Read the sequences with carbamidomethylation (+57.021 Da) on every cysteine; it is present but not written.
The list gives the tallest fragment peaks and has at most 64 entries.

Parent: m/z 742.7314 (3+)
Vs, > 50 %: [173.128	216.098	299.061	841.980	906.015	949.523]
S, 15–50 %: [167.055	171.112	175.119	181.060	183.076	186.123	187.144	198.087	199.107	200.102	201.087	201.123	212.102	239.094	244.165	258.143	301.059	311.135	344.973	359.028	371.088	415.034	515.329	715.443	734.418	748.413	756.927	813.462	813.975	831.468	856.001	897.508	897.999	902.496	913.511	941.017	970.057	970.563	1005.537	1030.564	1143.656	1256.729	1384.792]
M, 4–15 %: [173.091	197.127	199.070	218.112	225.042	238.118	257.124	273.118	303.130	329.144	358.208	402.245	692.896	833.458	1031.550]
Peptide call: (ac)-ASQSQGIQQLLQAEKRAAEK [99%]
Molecular formula: C93H160N30O33; Theoretical neutral mass: 2225.1764 Da; Neutral mass: 2225.172 Da
Labelled peaks: internal GI at 171.112; a2+ at 173.091; b2-H2O+ at 183.076; internal SQ-H2O at 198.087; internal QA at 200.102; b2+ at 201.087; internal SQ at 216.098; internal QQ at 257.124; y2-H2O+ at 258.143; internal SQG at 273.118; internal SQS at 303.130; b3-H2O+ at 311.135; b3+ at 329.144; y12++ at 692.896; y13-NH3++ at 748.413; y13++ at 756.927; y14++ at 813.462; y7+ at 831.468; y15-NH3++ at 833.458; y15++ at 841.980; y8+ at 902.496; y16++ at 906.015; y17-NH3++ at 941.017; y17++ at 949.523; y9+ at 1030.564; y10+ at 1143.656; y11+ at 1256.729; y12+ at 1384.792

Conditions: organism=Homo sapiens. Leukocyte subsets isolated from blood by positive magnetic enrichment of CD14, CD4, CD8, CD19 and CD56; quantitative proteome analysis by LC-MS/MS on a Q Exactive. Sample details: clinical group: rheumatoid arthritis; material: CD14+ monocytes; method: LC-MS/MS Q Exactive. Digestion enzyme: trypsin. How were the ions fragmented? By HCD.